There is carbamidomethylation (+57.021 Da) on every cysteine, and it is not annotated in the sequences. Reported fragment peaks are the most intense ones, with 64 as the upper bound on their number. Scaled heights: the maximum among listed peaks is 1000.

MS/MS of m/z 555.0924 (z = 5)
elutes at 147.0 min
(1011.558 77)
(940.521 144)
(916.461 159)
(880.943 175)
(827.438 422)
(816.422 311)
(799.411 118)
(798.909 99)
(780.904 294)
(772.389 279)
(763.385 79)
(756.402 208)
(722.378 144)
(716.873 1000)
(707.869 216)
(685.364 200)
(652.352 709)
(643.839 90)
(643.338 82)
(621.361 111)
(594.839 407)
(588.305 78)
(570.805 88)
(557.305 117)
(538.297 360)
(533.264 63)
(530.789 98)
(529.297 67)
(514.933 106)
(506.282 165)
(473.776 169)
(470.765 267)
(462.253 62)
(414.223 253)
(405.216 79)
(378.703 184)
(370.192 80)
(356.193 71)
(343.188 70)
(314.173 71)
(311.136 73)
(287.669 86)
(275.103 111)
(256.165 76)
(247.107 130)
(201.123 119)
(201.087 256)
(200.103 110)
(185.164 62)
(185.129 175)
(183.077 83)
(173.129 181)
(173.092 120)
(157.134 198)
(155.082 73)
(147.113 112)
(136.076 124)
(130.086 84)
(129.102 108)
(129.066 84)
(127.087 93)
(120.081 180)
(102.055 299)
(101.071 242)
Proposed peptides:
1. SLREAQAALAEAQEDLESERVARTK - confident
Modifications: none
Formula: C114H195N37O43
Precursor mass error: +1.7 ppm
Intensity explained: 81%
Taxon: Homo sapiens
Neutral mass: 2770.426 Da
Order not fixed by the main ion series: S1-L2, R3-A5, S18-T24
Identified fragments: imm. Q 101.071 | imm. E 102.055 | y1-H2O 129.102 | y1-NH3 130.086 | y1 147.113 | internal AL-CO 157.134 | internal EA-CO 173.092 | a2 173.129 | internal EA-H2O 183.077 | internal AL 185.129 | internal AQ 200.103 | internal EA 201.087 | b2 201.123 | internal AAL 256.165 | internal LAE 314.173 | b6++ 343.188 | b7-NH3++ 370.192 | b7++ 378.703 | b8-H2O++ 405.216 | b8++ 414.223 | b9-NH3++ 462.253 | b9++ 470.765 | y8++ 473.776 | b10++ 506.282 | y9-H2O++ 529.297 | y9++ 538.297 | b5 557.305 | b11++ 570.805 | y10++ 594.839 | y11-NH3++ 643.839 | y11++ 652.352 | b6 685.364 | y12-H2O++ 707.869 | y12++ 716.873 | b7 756.402 | y13-NH3++ 772.389 | y13++ 780.904 | y14++ 816.422 | b8 827.438 | y15++ 880.943 | y16++ 916.461 | b9 940.521 | b10 1011.558

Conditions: Organism: Homo sapiens. Sample details: method: Q Exactive, LC-MS/MS. Protease: trypsin. Precursors were fragmented using HCD.